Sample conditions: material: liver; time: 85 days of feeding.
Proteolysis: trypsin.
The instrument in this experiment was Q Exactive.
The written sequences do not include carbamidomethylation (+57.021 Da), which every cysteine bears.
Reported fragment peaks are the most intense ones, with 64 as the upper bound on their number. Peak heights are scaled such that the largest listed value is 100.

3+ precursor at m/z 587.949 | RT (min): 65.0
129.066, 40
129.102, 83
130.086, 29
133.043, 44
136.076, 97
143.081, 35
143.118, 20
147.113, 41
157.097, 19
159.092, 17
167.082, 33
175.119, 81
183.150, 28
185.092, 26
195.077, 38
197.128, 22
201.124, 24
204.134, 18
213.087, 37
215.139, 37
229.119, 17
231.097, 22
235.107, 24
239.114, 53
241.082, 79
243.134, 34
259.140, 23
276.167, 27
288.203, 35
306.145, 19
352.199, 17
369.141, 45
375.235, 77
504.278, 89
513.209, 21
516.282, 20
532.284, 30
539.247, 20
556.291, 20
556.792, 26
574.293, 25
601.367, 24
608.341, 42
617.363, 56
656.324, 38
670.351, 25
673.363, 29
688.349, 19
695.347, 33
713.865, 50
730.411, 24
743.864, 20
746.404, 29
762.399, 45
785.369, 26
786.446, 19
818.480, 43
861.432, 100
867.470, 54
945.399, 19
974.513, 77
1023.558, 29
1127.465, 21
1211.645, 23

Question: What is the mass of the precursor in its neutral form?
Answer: In daltons, 1760.825, from (m/z − 1.00728) × 3.

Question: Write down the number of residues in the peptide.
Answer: Its length is 14 residues.

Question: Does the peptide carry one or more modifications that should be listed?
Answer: Modifications to report: none.

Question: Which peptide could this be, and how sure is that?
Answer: EEQYTHLDELEVTR
Reliability: 99%
Could also be: none close

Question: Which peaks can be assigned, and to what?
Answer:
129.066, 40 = unassigned
129.102, 83 = unassigned
130.086, 29 = unassigned
133.043, 44 = unassigned
136.076, 97 = Imm-Y
143.081, 35 = unassigned
143.118, 20 = unassigned
147.113, 41 = unassigned
157.097, 19 = unassigned
159.092, 17 = unassigned
167.082, 33 = unassigned
175.119, 81 = y1
183.150, 28 = unassigned
185.092, 26 = unassigned
195.077, 38 = unassigned
197.128, 22 = unassigned
201.124, 24 = unassigned
204.134, 18 = unassigned
213.087, 37 = unassigned
215.139, 37 = unassigned
229.119, 17 = unassigned
231.097, 22 = a2
235.107, 24 = unassigned
239.114, 53 = unassigned
241.082, 79 = b2-H2O
243.134, 34 = unassigned
259.140, 23 = y2-NH3
276.167, 27 = y2
288.203, 35 = unassigned
306.145, 19 = unassigned
352.199, 17 = int(THL)
369.141, 45 = b3-H2O
375.235, 77 = y3
504.278, 89 = y4
513.209, 21 = unassigned
516.282, 20 = unassigned
532.284, 30 = unassigned
539.247, 20 = unassigned
556.291, 20 = y9(2+)
556.792, 26 = y9(2+) isotope
574.293, 25 = unassigned
601.367, 24 = unassigned
608.341, 42 = unassigned
617.363, 56 = y5
656.324, 38 = unassigned
670.351, 25 = unassigned
673.363, 29 = unassigned
688.349, 19 = y11(2+)
695.347, 33 = unassigned
713.865, 50 = unassigned
730.411, 24 = unassigned
743.864, 20 = y12-NH3(2+)
746.404, 29 = y6
762.399, 45 = unassigned
785.369, 26 = unassigned
786.446, 19 = unassigned
818.480, 43 = unassigned
861.432, 100 = y7
867.470, 54 = unassigned
945.399, 19 = unassigned
974.513, 77 = y8
1023.558, 29 = unassigned
1127.465, 21 = b9-H2O
1211.645, 23 = unassigned

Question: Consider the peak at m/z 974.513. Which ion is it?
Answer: m/z 974.513, ion y8, the last 8 residues (LDELEVTR), charge 1+.

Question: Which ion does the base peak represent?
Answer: For m/z 861.432, the assignment is y7: the last 7 residues (DELEVTR), charge 1+.

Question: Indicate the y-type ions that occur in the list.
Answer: y1, y2, y3, y4, y5, y6, y7, y8, y9 and y11.

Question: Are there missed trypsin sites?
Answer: Count: 0.